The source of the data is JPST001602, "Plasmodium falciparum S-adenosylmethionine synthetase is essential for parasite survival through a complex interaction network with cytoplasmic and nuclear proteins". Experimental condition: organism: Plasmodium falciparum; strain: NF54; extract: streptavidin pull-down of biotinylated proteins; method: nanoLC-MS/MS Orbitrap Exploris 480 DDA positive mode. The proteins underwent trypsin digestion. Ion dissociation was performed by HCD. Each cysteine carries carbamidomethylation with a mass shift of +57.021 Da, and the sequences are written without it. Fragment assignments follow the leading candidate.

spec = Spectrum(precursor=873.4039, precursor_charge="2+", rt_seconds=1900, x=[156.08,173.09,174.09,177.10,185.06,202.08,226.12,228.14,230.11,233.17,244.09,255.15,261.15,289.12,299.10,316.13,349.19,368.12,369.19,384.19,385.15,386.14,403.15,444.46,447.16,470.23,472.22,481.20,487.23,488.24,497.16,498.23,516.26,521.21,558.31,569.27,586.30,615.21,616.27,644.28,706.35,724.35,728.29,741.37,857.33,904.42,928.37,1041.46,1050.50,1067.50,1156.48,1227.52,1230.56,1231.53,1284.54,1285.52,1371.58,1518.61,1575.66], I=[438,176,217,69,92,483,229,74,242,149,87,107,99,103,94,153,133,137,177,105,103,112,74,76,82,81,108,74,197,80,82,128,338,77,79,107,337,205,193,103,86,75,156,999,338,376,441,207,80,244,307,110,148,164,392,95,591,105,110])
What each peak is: y1 +H = 156.08, y2 +V = 255.15, y3 +N = 369.19, y4 +F = 516.26, y6 +PQ = 741.37, y7 +Y = 904.42, y8 +Y = 1067.50, b2 +NS = 202.08, b4 +GG = 316.13, b5 +S = 403.15, b11 = 1230.56, y6-NH3 = 724.35, b2-NH3 = 185.06, b4-NH3 = 299.10, b5-H2O = 385.15, b5-NH3 = 386.14, b6-H2O = 498.23, a2 = 174.09, internal-PQFN = 487.23, internal-PQFNV = 586.30
Best match: NSGGSLYYYPQFNVH
Chance of being right: 99%
Chemical formula: C81H108N20O24
Error: +5.0 ppm
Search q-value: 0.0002
Precursor neutral mass: 1744.793 Da
Termini: one end was not made by the enzyme
Residues the ladder does not order: N1-S2, L6-Y7, P10-Q11